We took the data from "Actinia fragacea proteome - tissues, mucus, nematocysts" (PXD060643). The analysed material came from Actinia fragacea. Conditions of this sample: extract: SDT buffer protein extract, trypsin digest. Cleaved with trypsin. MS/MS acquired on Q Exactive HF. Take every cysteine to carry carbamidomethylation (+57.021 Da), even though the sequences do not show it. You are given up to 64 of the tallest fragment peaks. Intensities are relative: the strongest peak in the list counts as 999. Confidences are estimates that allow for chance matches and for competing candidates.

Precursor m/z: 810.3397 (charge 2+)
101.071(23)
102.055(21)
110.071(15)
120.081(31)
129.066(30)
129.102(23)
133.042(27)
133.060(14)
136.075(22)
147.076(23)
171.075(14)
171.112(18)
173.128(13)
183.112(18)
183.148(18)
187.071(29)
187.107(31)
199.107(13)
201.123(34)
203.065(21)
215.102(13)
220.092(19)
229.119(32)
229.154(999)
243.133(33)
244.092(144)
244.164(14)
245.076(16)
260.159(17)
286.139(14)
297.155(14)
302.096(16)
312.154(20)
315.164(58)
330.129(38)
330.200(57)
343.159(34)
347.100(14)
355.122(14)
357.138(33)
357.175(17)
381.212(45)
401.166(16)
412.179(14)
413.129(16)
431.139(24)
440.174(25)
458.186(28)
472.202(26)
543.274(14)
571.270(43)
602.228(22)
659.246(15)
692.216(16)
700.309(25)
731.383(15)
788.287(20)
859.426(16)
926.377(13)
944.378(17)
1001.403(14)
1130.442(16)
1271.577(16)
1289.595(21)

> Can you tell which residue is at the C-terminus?
Leucine or isoleucine, symbol L/I.

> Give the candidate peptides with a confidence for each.
GADVDLEDEGECTPL
Reliability: high

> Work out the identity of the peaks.
a(2)	101.071
imm. E	102.055
b(2)	129.066
imm. C(cam)	133.042
TP-CO internal	171.112
AD internal	187.071
DV-CO internal	187.107
TP internal	199.107
DL-CO internal	201.123
DV internal	215.102
DL internal	229.119
y(2)	229.154
LE internal	243.133
b(3)	244.092
ED internal	245.076
ADV internal	286.139
DEG internal	302.096
a(4)	315.164
DVD internal	330.129
y(3)	330.200
b(4)	343.159
GEC internal	347.100
ADVD internal	401.166
EDEG internal	431.139
b(5)-H2O	440.174
b(5)	458.186
a(6)	543.274
b(6)	571.270
b(7)	700.309
b(9)-H2O	926.377
b(9)	944.378
b(10)	1001.403
b(11)	1130.442

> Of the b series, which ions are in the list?
b2, b3, b4, b5, b6, b7, b9, b10 and b11.

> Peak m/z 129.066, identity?
m/z 129.066 represents b(2), namely the first 2 residues (GA), charge 1+.

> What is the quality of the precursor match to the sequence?
The expected m/z is 810.3407, making the error -1.2 ppm.